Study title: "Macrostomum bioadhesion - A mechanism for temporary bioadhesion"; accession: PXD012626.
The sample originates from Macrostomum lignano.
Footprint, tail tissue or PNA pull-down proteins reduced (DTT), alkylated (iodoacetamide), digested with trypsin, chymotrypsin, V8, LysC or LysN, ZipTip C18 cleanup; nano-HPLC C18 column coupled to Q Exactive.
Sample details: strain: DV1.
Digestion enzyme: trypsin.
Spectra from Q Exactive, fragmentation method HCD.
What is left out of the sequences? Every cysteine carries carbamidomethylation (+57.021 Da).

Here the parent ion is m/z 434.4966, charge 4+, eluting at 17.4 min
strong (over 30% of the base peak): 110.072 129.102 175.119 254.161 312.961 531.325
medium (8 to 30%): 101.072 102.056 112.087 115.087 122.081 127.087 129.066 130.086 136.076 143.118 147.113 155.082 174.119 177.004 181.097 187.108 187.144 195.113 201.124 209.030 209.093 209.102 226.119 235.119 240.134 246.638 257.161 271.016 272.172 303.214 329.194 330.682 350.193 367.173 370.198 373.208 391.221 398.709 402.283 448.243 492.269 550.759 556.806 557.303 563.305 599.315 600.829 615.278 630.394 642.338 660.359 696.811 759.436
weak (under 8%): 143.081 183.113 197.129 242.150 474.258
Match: RPHTIQDKEVEVKR (0.99)
Share of listed intensity explained: 41% | Bonds covered: 9 of 13 | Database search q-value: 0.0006 | Observed mass: 1733.957 Da
Fragment assignments: imm Q = 101.072, imm E = 102.056, imm H = 110.072, imm R-NH3 = 112.087, y1 = 175.119, b3-H2O++ = 187.108, b4++ = 246.638, b2 = 254.161, y4-H2O++ = 257.161, y2 = 303.214, b3-H2O = 373.208, b3 = 391.221, y3 = 402.283, b4-H2O = 474.258, b4 = 492.269, y4 = 531.325, y9-H2O++ = 556.806, y9-NH3++ = 557.303, y5 = 630.394, y6 = 759.436